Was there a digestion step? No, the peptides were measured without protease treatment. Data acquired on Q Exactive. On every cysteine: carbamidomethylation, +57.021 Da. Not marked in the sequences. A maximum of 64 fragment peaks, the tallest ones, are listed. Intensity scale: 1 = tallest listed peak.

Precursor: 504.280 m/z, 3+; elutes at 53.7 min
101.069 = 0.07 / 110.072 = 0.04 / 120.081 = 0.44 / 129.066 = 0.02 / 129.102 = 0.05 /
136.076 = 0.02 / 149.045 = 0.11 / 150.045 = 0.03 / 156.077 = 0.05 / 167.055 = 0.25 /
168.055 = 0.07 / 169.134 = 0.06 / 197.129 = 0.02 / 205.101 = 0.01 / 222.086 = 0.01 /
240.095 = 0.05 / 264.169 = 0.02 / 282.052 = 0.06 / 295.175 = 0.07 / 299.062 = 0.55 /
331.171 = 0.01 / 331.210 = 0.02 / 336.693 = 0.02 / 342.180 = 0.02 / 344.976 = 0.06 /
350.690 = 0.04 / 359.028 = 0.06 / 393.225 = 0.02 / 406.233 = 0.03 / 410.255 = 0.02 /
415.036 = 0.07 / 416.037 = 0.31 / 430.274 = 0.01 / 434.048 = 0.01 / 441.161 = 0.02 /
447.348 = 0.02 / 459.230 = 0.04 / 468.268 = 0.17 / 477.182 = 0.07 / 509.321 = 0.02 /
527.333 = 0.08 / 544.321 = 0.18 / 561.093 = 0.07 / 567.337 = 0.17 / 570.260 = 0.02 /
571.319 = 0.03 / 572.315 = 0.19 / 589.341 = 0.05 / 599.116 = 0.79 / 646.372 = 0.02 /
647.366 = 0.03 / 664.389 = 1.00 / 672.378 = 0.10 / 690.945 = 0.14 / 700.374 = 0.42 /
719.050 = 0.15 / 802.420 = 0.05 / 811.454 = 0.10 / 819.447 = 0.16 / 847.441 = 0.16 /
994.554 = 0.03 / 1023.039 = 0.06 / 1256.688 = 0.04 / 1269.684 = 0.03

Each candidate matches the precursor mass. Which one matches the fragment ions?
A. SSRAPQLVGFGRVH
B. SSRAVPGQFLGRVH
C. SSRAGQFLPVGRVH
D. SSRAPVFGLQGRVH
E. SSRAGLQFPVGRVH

E fits best. Matched b and y ions by option: 4 for A, 4 for B, 8 for C, 5 for D and 13 for E.

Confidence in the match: 0.99
Peak labels: y6 (664.389), immonium F (120.081), b7 (700.374), b6 (572.315), a6 (544.321), y5 (567.337), y4 (468.268), b8 (847.441), a8 (819.447), y7 (811.454), a7 (672.378), int(PV-CO) (169.134), y1 (156.077), b7(2+) (350.690), b5 (459.230), b12 (1256.688), immonium H (110.072), y6-NH3 (647.366), y7(2+) (406.233), int(PV) (197.129), b7-NH3(2+) (342.180), int(PVGRV) (509.321), int(AG) (129.066), b3 (331.171)